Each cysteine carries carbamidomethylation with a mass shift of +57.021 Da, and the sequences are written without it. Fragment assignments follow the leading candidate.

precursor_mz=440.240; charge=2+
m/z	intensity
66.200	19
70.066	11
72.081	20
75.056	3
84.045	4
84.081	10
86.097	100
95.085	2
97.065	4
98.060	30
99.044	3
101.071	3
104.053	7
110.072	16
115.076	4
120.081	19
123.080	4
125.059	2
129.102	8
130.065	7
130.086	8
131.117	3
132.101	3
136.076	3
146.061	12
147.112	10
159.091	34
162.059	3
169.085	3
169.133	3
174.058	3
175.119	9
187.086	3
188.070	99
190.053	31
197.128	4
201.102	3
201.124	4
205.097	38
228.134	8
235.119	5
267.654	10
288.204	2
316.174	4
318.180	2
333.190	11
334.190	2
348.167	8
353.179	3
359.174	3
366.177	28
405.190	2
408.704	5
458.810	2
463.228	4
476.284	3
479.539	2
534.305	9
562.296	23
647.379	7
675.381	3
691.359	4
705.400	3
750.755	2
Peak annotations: 70.066 imm(P) | 72.081 imm(V) | 86.097 imm(L/I) | 110.072 imm(H) | 159.091 imm(W) | 169.133 int PV-CO | 187.086 y1-H2O | 197.128 int PV | 201.124 a2 | 205.097 y1 | 235.119 int HP | 318.180 y2 | 348.167 b3-H2O | 366.177 b3 | 463.228 b4 | 534.305 a5 | 562.296 b5 | 675.381 b6
ID: LDHPVLW
ID confidence: 0.90
Close rivals: -
Mods: none
Backbone bonds with an ion: 4 of 6
Protein match: Oxysterol-binding protein-related protein 3 (Osbpl3, Q9DBS9)
Location: 849-855
Measured neutral mass: 878.465 Da
Stretches of unproven order: L1-H3

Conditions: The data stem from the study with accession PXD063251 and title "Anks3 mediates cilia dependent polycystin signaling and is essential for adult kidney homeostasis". The sample material stems from Mus musculus. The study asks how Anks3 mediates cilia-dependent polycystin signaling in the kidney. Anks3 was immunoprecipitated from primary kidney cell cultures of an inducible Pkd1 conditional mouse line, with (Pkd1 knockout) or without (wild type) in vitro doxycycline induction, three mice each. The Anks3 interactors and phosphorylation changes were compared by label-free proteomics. Anti-Anks3 immunoprecipitation with Protein G magnetic beads; SDS-PAGE, 75 kDa band excised, in-gel reduction, alkylation and trypsin digestion; nanoACQUITY C18 nanoLC, Orbitrap HCD MS/MS, label-free quantitation, triplicate injections. Conditions of this sample: strain: Pkd1 flox/flox; Pax8rtTA; TetOCre; material: primary kidney cell culture; extract: anti-Anks3 immunoprecipitate, 75 kDa gel band. The sample was digested using trypsin. Recorded on Q Exactive Plus.